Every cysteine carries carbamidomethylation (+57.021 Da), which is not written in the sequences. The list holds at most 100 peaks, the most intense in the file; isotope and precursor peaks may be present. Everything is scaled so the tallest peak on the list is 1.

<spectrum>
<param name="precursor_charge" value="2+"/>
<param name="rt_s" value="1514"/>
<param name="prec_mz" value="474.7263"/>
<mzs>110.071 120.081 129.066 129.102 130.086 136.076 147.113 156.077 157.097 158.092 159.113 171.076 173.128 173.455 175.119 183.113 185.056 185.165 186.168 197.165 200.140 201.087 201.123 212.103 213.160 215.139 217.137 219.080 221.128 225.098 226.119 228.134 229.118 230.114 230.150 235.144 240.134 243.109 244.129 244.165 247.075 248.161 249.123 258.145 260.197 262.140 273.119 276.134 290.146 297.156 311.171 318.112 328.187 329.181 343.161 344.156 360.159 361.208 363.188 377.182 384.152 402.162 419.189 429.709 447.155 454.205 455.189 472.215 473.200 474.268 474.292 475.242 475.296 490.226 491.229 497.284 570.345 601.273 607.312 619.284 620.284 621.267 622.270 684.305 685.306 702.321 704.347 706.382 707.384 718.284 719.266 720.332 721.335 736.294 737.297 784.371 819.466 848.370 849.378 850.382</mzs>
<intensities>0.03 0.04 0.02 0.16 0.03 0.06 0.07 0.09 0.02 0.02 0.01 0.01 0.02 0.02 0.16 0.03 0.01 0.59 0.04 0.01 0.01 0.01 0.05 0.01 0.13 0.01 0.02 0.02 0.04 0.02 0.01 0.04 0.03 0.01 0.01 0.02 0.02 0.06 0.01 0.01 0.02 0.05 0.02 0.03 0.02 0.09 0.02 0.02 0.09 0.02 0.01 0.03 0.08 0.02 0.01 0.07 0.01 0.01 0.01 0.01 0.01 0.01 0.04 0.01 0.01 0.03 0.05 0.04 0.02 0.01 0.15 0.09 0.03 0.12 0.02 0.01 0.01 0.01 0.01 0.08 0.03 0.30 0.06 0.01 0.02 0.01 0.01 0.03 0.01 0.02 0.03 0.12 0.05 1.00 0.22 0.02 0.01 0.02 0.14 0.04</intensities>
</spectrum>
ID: VIDMAEDR
Probability: 99%
Mods: none
Calculated monoisotopic mass: 947.4382 Da
Mass error: -0.2 ppm
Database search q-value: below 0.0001
Source protein: Carbamoyl phosphate synthase large chain (carB, A0AA86E1A4)
Measured neutral mass: 947.438 Da
Order not fixed by the main ion series: none
Fragment ions: 158.09: y1-NH3, 175.12: y1, 185.17: a2, 186.17: a2 isotope, 201.09: int AE, 201.12: int ID-CO, 213.16: b2, 219.08: int DM-CO, 229.12: int ID, 247.08: int DM, 273.12: y2-NH3, 290.15: y2, 318.11: int DMA, 328.19: b3, 360.16: int IDM, 402.16: y3-NH3, 419.19: y3, 447.16: int DMAE, 472.22: y4-H2O, 490.23: y4, 491.23: y4 isotope, 621.27: y5, 622.27: y5 isotope, 718.28: y6-H2O, 719.27: y6-NH3, 736.29: y6, 737.30: y6 isotope, 849.38: y7, 850.38: y7 isotope
Probable co-eluting peptide: KIVMIDTK [z=2] - 147.11: y1, 248.16: y2, 363.19: y3, 607.31: y5, 706.38: y6, 819.47: y7

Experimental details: The study covers Sulfurospirillum multivorans and Sulfurospirillum cavolei NBRC 109482. Cells lysed by bead mill; crude extract run briefly into SDS gel, band excised, reduced, alkylated, trypsin digested, ZipTip desalted; nano-LC C18 90 min gradient, Orbitrap Fusion DDA with HCD. Experimental condition: material: cells; extract: crude extract, short SDS gel cleanup. Enzyme: trypsin. Acquisition: HCD on Orbitrap Fusion.